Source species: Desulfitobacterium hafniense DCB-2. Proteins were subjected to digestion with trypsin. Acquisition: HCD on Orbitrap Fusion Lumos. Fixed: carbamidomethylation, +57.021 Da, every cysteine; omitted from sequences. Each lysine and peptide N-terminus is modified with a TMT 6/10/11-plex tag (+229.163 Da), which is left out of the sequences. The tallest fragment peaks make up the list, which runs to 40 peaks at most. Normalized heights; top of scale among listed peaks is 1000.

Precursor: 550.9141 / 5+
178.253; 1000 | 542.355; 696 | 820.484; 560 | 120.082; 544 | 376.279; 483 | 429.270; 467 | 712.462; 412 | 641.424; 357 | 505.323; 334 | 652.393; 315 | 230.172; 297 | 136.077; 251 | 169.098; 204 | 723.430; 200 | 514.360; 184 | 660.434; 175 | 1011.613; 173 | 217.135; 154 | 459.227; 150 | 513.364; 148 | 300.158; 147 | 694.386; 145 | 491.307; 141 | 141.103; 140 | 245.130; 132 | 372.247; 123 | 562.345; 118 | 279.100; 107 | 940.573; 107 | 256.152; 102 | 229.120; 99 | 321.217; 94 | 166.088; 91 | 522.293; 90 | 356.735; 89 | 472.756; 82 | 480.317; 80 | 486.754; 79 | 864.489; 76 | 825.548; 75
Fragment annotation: 120.08: imm. F | 136.08: imm. Y | 141.10: int(AP-CO) | 169.10: int(AP) | 217.14: int(PF-CO) | 229.12: int(ID) | 230.17: whole tag | 245.13: int(PF) | 279.10: int(DY) | 300.16: int(AID) | 372.25: b2 | 376.28: y1 | 429.27: b3 | 459.23: int(PFVD) | 505.32: y2 | 514.36: a4 | 542.36: b4 | 641.42: b5 | 652.39: y3 | 712.46: b6 | 723.43: y4 | 820.48: y5 | 825.55: b7 | 940.57: b8 | 1011.61: b9
Assignment: AAGIVAIDAPFVDYANIPAFEK [99%]
PTMs: only the fixed ones
Chemical formula: C124[13C]8H202N26[15N]2O35
Theoretical neutral mass: 2749.5096 Da
Share of listed intensity explained: 73%
Bond coverage: 13 of 21
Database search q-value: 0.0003
Protein: Citryl-CoA lyase (Dhaf_3086, B8G048)
Location: 185-206
Order not shown by the fragments: A1-A2, P10-I17